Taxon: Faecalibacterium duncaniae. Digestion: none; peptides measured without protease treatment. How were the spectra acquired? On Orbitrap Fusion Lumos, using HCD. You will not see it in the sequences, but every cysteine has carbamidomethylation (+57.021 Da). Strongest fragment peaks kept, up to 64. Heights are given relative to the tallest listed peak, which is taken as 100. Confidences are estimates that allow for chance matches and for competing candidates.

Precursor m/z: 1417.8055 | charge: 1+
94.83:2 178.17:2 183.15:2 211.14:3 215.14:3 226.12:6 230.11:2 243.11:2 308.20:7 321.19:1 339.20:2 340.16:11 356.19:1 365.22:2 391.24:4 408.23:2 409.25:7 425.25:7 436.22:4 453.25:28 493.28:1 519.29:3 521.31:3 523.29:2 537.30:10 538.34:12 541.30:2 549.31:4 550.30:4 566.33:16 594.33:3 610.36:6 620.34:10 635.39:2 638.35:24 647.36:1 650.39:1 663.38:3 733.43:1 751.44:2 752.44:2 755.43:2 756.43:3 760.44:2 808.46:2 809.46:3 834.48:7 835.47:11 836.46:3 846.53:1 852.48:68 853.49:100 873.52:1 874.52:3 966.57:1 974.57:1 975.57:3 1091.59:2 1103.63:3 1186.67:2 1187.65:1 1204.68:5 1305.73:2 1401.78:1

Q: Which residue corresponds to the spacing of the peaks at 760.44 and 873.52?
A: Taking the difference yields 113.08, in agreement with leucine or isoleucine (L/I), residue mass 113.08.

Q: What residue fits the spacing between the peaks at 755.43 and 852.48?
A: The distance between the peaks is 97.05, which fits the residue mass of proline (P), 97.05.

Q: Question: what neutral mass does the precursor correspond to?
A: It comes to 1416.798 Da, via (m/z − 1.00728) × 1.

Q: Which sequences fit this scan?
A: LPQNIPPLTQTPV
Match probability: 0.99

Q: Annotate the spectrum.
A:
- 183.15: a2+
- 211.14: b2+
- 215.14: y2+
- 308.20: int. IPP
- 339.20: b3+
- 340.16: int. PQN
- 356.19: int. QNI
- 409.25: int. PPLT
- 425.25: a4+
- 453.25: b4+
- 537.30: int. PPLTQ
- 538.34: a5+
- 541.30: int. PLTQT
- 550.30: int. PQNIP
- 566.33: b5+
- 635.39: a6+
- 638.35: int. PPLTQT
- 663.38: b6+
- 755.43: y7+
- 760.44: b7+
- 834.48: y8-H2O+
- 852.48: y8+
- 873.52: b8+
- 974.57: b9+

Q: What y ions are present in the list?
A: y2, y7 and y8.